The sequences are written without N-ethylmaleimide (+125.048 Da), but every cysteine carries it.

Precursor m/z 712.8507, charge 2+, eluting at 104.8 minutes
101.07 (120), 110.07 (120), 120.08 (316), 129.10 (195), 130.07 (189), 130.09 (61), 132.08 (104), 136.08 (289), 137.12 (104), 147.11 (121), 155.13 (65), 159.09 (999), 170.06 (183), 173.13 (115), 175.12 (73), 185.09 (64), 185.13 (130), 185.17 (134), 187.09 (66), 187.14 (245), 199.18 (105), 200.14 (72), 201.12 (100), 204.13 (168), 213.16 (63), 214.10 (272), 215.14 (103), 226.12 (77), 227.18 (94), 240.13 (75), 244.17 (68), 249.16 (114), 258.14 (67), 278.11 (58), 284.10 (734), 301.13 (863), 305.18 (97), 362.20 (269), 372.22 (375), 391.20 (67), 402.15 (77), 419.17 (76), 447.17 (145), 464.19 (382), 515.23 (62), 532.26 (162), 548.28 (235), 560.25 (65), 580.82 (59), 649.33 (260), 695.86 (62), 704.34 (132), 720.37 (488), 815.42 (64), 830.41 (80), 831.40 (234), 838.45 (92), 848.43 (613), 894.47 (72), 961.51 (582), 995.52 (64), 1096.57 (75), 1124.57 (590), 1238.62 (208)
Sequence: WNYLQATWGTGK (very strong)
Mods: none; Error: -1.1 ppm; Share of listed intensity explained: 65%; Neutral mass: 1423.687 Da; Residues the ladder does not order: none
Annotated peaks:
m/z 147.11: y(1)
m/z 204.13: y(2)
m/z 305.18: y(3)
m/z 362.20: y(4)
m/z 548.28: y(5)
m/z 649.33: y(6)
m/z 720.37: y(7)
m/z 848.43: y(8)
m/z 961.51: y(9)
m/z 1124.57: y(10)
m/z 1238.62: y(11)
m/z 301.13: b(2)
m/z 464.19: b(3)
m/z 129.10: y(1)-H2O
m/z 130.09: y(1)-NH3
m/z 830.41: y(8)-H2O
m/z 831.40: y(8)-NH3
m/z 284.10: b(2)-NH3
m/z 447.17: b(3)-NH3
m/z 560.25: b(4)-NH3
m/z 704.34: parent-NH3(2+)
m/z 278.11: internal NY
m/z 391.20: internal NYL
m/z 101.07: Imm-Q
m/z 136.08: Imm-Y
m/z 159.09: Imm-W

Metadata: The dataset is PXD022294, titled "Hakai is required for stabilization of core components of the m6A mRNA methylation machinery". The analysed material came from Drosophila melanogaster. Proteins were digested with trypsin. These are HCD spectra acquired on Q Exactive Plus.